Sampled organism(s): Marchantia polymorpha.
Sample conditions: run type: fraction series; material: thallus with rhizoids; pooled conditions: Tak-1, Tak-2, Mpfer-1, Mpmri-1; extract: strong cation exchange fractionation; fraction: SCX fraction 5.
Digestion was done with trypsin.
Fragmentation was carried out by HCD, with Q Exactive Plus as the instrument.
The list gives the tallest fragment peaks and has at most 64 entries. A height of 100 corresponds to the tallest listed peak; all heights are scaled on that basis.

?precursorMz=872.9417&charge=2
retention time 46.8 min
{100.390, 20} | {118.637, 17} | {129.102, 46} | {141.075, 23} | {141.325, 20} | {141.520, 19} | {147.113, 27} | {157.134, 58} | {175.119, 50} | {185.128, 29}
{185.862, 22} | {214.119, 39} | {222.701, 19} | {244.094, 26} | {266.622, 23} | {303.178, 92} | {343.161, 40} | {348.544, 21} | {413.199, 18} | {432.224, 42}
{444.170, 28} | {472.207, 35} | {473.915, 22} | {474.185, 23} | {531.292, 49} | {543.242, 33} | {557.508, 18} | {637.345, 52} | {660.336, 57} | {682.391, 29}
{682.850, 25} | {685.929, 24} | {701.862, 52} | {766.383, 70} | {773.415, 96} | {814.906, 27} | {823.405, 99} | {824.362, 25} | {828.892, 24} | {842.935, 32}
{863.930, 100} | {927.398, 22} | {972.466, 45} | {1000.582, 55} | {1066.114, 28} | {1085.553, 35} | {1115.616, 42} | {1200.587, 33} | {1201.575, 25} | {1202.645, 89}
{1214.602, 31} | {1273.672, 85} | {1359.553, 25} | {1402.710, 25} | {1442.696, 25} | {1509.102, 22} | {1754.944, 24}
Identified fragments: y1 +R (175.119) | y2 +Q (303.178) | y3 +E (432.224) | y4 +V (531.292) | y5 +E (660.336) | y6 +L (773.415) | y8 +KV (1000.582) | y9 +D (1115.616) | y10 +S (1202.645) | y11 +A (1273.672) | y11^2+ (637.345) | y12 +E (1402.710) | y12^2+ (701.862) | y13^2+ +E (766.383) | y14^2+ +N (823.405) | b2 +VN (214.119) | b3 +E (343.161) | b4 +E (472.207) | b5 +A (543.242) | b9 (972.466) | b10 +L (1085.553) | b11 +E (1214.602) | b13 +VE (1442.696) | y14-17^2+ (814.906) | prec-18^2+ (863.930) | internal NE (244.094) | internal NEEA (444.170)
Hits:
#1 VNEEASDKVLEVEQR: 99%
Molecular formula: C72H121N21O29
Error: +2.8 ppm
Backbone bonds with an ion: 13 of 14
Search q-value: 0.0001
Residues whose order the peaks leave open: K8-V9